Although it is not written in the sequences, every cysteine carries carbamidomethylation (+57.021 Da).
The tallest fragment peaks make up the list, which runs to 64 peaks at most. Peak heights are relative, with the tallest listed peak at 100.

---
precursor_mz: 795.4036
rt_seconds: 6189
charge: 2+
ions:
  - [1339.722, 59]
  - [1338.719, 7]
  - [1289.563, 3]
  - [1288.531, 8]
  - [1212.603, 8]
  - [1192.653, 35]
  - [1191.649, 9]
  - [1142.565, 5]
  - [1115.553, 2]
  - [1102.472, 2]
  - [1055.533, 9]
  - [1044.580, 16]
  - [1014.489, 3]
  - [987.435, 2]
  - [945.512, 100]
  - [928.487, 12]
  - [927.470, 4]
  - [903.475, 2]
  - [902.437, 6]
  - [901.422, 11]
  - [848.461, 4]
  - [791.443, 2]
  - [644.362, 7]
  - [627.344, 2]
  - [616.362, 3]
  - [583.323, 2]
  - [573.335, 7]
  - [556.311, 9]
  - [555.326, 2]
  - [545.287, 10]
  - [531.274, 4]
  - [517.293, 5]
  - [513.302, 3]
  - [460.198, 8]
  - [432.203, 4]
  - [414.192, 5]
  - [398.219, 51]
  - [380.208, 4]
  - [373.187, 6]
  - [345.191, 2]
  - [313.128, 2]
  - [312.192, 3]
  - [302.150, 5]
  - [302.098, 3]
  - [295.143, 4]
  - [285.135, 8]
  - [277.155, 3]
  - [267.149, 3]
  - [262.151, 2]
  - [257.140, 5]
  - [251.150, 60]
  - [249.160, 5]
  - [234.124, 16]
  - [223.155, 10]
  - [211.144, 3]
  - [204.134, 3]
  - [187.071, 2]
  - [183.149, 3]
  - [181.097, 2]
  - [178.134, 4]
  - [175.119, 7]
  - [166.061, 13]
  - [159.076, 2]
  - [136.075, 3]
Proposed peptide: YLTPTIPFGFYDR (moderate)
Neutral mass: 1588.793 Da
Fragment matches:
175.119 y1
901.422 y7
1115.553 y9
1212.603 y10
277.155 b2
249.160 a2
136.075 imm Y

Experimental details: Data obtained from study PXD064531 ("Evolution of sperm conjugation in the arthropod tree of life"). Conditions of this sample: organism: Cuerna striata; material: spermatostyles (pooled from several males); extract: SDS-PAGE gel slice, in-gel tryptic digest; fraction: gel slice 3. Protein digestion was performed with trypsin. The measurements were made on Orbitrap Fusion Lumos.